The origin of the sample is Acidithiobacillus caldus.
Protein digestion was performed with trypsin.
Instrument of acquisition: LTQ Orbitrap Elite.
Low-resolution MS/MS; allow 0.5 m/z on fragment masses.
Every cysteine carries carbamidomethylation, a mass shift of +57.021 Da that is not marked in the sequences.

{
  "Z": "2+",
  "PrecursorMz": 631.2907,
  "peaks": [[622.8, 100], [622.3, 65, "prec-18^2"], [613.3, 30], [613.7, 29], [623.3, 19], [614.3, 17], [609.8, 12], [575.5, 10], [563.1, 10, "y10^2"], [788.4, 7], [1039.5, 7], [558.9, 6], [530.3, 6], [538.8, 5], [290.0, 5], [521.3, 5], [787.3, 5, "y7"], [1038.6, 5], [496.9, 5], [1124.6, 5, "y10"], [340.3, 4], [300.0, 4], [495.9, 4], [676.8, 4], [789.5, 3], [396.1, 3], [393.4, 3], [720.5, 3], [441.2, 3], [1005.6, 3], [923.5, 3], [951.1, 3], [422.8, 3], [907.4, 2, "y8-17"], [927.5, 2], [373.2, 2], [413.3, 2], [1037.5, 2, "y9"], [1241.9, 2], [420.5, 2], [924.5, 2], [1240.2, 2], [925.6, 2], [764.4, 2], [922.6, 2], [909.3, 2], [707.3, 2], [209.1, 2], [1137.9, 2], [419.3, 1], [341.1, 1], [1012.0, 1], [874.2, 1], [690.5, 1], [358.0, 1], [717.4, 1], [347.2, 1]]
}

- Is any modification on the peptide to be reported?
  Modifications to report: none.

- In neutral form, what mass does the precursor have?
  Taking the proton mass 1.00728 off the m/z and then multiplying by 2 gives 1260.567 Da.

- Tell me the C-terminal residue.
  K = lysine.

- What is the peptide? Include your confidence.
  {"HSLHMEGEHGK": 0.95}

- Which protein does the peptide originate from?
  Pyridine nucleotide-disulfide oxidoreductase (BAE27_14020, A0A1E7YZ70), residues 271 to 281.